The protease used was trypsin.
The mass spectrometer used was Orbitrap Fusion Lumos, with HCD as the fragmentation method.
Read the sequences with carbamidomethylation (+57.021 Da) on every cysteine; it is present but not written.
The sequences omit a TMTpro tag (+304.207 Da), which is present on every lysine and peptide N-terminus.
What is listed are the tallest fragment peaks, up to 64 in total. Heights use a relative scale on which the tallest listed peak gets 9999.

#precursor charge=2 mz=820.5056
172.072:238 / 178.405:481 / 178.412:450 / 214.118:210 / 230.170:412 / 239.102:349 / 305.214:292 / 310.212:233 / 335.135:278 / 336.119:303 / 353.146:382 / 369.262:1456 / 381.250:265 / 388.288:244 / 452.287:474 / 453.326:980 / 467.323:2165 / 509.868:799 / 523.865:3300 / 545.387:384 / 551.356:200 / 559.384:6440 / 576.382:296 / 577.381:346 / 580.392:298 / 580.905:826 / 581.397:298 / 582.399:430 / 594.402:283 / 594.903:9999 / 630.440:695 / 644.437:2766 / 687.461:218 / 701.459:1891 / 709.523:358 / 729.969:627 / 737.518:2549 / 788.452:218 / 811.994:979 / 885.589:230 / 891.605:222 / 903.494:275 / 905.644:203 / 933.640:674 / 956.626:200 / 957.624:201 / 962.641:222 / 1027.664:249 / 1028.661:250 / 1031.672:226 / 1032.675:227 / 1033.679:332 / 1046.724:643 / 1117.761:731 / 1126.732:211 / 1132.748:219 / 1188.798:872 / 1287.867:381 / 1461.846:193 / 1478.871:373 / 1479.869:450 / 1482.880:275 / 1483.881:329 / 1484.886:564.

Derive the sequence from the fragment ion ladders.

Since the precursor at m/z 820.5056 has charge 2+, its neutral mass is 1638.997 Da.

y series, read from the C-terminus, starting from water plus a proton (19.018):
y2 239.102: +220.084 = a gap that may be G + Y (this step gives no order)
y3 353.146: +114.044 = N
y? 903.494: +550.348 = a gap, not read here
Gap from the last y ion to MH+: 736.51 = K(+304.21) with the terminal +304.21

The b series goes from the N-terminus, and its starting value is a proton (1.007):
b1 737.518: +736.511 = K(+304.21) with the terminal +304.21
b3 933.640: +196.122 = a gap that may be P + V (this step gives no order)
b4 1046.724: +113.084 = L/I
b5 1117.761: +71.037 = A
b6 1188.798: +71.037 = A
b7 1287.867: +99.069 = V
Delta (MH+ - H2O - last b): 334.13 = a gap, not read here

Combined: K<gap 196.122>LAAVN<gap 220.084>. These steps give only the mass of each gap. Leu and Ile weigh the same, so both are written L.

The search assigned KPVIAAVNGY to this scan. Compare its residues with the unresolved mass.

196.122: PV, 196.121 by calculation
220.084: GY, 220.085 by calculation
Calculated mass 1638.995 Da; observed 1638.997 Da.

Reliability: 99%
Marked peaks: {"594.903": "b(6)^2+", "559.384": "b(5)^2+", "644.437": "b(7)^2+", "737.518": "b(1)", "701.459": "b(8)^2+", "811.994": "parent-NH3^2+", "1188.798": "b(6)", "1117.761": "b(5)", "933.640": "b(3)", "1046.724": "b(4)", "729.969": "b(9)^2+", "452.287": "internal PVIAA", "353.146": "y(3)", "1287.867": "b(7)", "709.523": "a(1)", "239.102": "y(2)", "336.119": "y(3)-NH3", "305.214": "cleaved tag", "335.135": "y(3)-H2O", "903.494": "y(9)", "381.250": "internal PVIA", "172.072": "internal NG", "310.212": "internal PVI", "214.118": "internal VN", "905.644": "a(3)", "551.356": "internal PVIAAV"}